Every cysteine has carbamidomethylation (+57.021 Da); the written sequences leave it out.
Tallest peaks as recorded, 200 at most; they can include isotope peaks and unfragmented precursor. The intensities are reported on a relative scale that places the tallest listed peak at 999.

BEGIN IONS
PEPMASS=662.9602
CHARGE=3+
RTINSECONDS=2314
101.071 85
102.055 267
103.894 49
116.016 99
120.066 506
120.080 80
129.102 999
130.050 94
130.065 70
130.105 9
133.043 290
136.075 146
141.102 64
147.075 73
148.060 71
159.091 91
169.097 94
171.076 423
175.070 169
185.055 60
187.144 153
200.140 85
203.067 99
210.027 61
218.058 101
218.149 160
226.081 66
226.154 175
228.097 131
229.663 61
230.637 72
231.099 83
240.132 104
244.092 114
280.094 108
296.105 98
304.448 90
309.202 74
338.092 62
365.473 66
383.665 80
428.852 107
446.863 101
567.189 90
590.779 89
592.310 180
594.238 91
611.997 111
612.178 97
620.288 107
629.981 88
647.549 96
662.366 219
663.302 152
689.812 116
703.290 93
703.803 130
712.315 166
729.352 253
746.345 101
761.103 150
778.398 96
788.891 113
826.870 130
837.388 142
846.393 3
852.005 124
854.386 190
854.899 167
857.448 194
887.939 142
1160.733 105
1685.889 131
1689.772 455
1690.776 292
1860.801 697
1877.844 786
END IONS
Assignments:
120.066  y(1) +T
280.094  y(2) +C
203.067  b(2) +DS
729.352  b(7)
857.448  b(8) +K
590.779  b(10)(2+) +CY
712.315  b(12)(2+) +NE
854.386  b(15)(2+) +LNG
102.055  y(1)-H2O
185.055  b(2)-H2O
703.803  b(12)-NH3(2+)
1689.772  b(15)-H2O
175.070  a(2)
567.189  int CYNE
133.043  C(cam) immonium
136.075  Y immonium
1690.776  b(15)-H2O M+1
Rank 1: DSLGREAKCYNELNGCT - 90%
PTMs: only the fixed ones; Molecular formula: C79H127N25O31S2; Theoretical neutral mass: 1985.8571 Da; Error: +0.8 ppm; Share of listed intensity explained: 29%; Backbone bonds with an ion: 7 of 16; From protein: Serine protease inhibitor Kazal-type 1 (SPINK1, P00995); Order taken from the database: D1-S2, L3-A7, C9-Y10, N11-E12, L13-G15

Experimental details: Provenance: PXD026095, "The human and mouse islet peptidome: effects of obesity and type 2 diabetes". The study's record names Homo sapiens and Mus musculus. Digestion enzyme: none used. Data acquired on Q Exactive.